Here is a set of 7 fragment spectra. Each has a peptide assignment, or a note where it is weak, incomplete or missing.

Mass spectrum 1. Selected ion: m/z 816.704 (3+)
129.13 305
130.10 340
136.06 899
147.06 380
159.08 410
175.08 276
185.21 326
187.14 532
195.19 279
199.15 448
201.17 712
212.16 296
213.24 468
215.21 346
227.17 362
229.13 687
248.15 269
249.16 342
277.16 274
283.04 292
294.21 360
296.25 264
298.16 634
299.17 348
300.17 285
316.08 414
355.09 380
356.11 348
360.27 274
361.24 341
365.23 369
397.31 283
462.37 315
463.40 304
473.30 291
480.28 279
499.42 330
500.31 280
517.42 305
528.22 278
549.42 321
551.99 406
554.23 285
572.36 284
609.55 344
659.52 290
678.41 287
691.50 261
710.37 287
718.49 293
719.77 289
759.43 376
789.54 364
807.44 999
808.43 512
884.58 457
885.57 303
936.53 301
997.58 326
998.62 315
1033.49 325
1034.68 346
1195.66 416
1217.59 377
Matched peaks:
* 147.06 = y1 +K
* 248.15 = y2 +T
* 361.24 = y3 +L
* 462.37 = y4 +T
* 549.42 = y5 +S
* 678.41 = y6 +E
* 807.44 = y7 +E
* 936.53 = y8 +E
* 1033.49 = y9 +P
* 517.42 = y9(2+)
* 229.13 = b2 +VE
* 316.08 = b3 +S
* 691.50 = b6 +VFE
* 129.13 = y1-H2O
* 659.52 = b12-H3PO4(2+)
* 201.17 = a2
* 808.43 = y7 13C
Top hit: VESVFETLVEDS[Phospho]PEEESTLTK (prob. 95%)
Cleavages seen: 12 of 20; From protein: Hypoxia up-regulated protein 1 (Hyou1, Q9JKR6); Organism: Mus musculus

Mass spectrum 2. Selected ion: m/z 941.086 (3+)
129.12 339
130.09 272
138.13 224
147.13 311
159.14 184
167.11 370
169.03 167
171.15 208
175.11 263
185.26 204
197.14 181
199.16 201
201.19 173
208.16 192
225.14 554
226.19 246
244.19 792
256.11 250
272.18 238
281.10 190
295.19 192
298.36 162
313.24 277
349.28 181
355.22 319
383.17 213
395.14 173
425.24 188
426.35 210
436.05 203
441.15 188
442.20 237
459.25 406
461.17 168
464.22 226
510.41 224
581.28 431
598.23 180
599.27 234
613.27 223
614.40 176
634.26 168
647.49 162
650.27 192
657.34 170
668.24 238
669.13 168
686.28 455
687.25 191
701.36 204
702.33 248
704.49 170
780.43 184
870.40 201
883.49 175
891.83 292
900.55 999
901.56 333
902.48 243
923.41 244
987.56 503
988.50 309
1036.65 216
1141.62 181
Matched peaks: none
Top hit: unknown

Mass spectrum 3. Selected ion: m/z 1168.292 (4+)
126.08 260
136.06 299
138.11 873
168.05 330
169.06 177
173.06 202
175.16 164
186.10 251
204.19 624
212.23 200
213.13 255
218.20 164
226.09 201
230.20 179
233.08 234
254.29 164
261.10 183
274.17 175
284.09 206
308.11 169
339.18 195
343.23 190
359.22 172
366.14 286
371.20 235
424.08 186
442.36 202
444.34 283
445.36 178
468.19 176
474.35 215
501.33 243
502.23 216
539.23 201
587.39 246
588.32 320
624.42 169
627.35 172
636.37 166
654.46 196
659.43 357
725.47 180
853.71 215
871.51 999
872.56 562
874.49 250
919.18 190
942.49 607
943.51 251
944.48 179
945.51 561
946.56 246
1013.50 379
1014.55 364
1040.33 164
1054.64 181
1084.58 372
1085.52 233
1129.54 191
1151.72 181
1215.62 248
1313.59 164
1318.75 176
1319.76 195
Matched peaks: none
Top hit: unassigned

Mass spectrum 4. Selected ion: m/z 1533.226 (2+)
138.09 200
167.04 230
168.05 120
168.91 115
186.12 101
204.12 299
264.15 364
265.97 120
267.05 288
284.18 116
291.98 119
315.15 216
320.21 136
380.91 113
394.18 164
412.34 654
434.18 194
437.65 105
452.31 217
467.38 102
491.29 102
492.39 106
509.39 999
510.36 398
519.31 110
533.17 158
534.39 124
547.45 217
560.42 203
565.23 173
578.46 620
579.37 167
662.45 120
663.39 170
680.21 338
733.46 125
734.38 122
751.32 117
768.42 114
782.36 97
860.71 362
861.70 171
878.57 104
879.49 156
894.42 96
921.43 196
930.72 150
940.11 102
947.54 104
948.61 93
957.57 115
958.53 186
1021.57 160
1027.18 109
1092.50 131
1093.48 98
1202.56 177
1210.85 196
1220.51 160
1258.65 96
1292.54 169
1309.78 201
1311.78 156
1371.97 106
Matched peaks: none
Top hit: unknown

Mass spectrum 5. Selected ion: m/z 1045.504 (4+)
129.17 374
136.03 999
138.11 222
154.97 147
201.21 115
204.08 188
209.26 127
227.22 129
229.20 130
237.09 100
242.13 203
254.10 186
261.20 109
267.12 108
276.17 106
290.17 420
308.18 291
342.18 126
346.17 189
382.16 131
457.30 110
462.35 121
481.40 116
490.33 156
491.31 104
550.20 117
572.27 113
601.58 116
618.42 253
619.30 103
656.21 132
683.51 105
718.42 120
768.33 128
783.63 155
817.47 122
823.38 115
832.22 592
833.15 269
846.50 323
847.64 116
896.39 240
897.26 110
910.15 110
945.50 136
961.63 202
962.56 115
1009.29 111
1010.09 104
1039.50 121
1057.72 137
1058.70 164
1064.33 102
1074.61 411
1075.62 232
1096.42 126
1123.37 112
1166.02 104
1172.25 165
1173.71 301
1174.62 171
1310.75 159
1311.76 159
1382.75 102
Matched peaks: none
Top hit: unidentified

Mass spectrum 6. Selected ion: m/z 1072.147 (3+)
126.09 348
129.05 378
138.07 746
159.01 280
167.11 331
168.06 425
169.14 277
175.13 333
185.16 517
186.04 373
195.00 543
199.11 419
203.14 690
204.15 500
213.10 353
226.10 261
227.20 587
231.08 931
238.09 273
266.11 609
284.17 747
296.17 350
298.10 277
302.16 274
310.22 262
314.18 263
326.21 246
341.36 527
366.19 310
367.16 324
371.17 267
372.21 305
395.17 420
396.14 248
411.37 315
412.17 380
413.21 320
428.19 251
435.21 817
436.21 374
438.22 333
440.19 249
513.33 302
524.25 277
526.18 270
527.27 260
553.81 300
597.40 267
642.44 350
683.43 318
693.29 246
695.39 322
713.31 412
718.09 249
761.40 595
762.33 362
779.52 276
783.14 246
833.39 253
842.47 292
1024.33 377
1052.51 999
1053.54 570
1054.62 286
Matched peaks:
* 284.17 = y2 +HK
* 412.17 = y3 +Q
* 513.33 = y4 +T
* 642.44 = y5 +E
* 713.31 = y6 +A
* 842.47 = y7 +E
* 1052.51 = y9 +PL
* 231.08 = b2 +TE
* 302.16 = b3 +A
* 833.39 = b8
* 718.09 = b13(2+)
* 1024.33 = b19(2+)
* 129.05 = y1-H2O
* 266.11 = y2-H2O
* 213.10 = b2-H2O
* 371.17 = b4-H2O
* 203.14 = a2
* 1053.54 = y9 13C
Top hit: TEASPESMLS[Phospho]PSHGSNLIEDPLEAETQHK (prob. 45%) or TEASPESMLSPS[Phospho]HGSNLIEDPLEAETQHK (prob. 25%) or TEASPESMLSPSHGS[Phospho]NLIEDPLEAETQHK (prob. 15%)
Localization is not certain.
From protein: Bromodomain-containing protein 8 (Brd8, Q8R3B7); Organism: Mus musculus

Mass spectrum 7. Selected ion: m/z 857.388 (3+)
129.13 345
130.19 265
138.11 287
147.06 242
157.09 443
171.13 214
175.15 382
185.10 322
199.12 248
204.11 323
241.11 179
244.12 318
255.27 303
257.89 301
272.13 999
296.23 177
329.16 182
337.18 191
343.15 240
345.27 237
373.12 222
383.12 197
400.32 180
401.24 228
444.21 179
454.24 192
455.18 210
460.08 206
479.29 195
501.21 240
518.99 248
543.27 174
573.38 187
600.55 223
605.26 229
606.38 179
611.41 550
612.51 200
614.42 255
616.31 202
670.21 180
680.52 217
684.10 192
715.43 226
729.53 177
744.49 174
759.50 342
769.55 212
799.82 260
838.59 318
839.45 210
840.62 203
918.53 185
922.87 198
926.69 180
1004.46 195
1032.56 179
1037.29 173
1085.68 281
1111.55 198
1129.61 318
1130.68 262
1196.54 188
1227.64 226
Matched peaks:
* 175.15 = y1 +R
* 272.13 = y2 +P
* 401.24 = y3 +E
* 257.89 = y4(2+) +L
* 611.41 = y5 +P
* 1227.64 = y11
* 614.42 = y11(2+)
* 543.27 = y15(3+)
* 185.10 = b2 +SP
* 373.12 = b4 +TS
* 501.21 = b5 +Q
* 616.31 = b6 +D
* 1085.68 = b22(2+)
* 1032.56 = y10-H3PO4
* 1129.61 = y11-H3PO4
* 729.53 = y14-H3PO4(2+)
* 769.55 = y14-H2O(2+)
* 157.09 = a2 or y1-H2O
* 612.51 = y5 13C
* 1130.68 = y11-H3PO4 13C
Top hit: SPTSQDSAVAAQEAPGHGTS[Phospho]PLEPR (prob. 95%)
Cleavages seen: 11 of 24; From protein: Lateral signaling target protein 2 homolog (Zfyve28, Q6ZPK7); Organism: Mus musculus

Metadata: Sample species: Mus musculus. MS used: Orbitrap Fusion Lumos. Fragment m/z values are accurate only to about 0.5.